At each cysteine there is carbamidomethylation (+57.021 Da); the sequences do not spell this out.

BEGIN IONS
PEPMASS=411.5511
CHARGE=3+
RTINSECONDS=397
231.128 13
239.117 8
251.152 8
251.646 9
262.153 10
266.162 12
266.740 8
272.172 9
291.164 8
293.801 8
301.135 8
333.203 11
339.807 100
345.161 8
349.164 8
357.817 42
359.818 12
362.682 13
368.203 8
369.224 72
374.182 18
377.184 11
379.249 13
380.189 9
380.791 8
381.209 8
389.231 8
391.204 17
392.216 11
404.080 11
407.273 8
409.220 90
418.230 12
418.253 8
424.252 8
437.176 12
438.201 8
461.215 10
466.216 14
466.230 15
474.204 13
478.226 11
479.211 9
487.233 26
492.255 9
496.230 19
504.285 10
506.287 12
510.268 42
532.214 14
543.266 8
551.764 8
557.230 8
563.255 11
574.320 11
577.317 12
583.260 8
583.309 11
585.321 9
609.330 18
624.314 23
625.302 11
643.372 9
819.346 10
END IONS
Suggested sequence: LKHTENTFSR
Estimated confidence: near certain
Formula: C53H85N17O17; Matched intensity: 29%; Backbone bonds with an ion: 7 of 9; Measured neutral mass: 1231.631 Da
Peaks accounted for:
| m/z | ion |
|---|---|
| 262.153 | y2 |
| 409.220 | y3 |
| 510.268 | y4 |
| 624.314 | y5 |
| 377.184 | y6++ |
| 496.230 | y8++ |
| 379.249 | b3 |
| 609.330 | b5 |
| 391.204 | y3-H2O |
| 492.255 | y4-H2O |
| 487.233 | y8-H2O++ |
| 551.764 | y9-NH3++ |

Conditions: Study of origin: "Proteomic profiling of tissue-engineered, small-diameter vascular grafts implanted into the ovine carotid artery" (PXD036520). The sample was prepared from Ovis aries. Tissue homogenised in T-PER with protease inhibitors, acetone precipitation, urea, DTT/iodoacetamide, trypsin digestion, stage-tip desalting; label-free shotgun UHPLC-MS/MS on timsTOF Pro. The peptides result from digestion with trypsin. Measured on timsTOF Pro.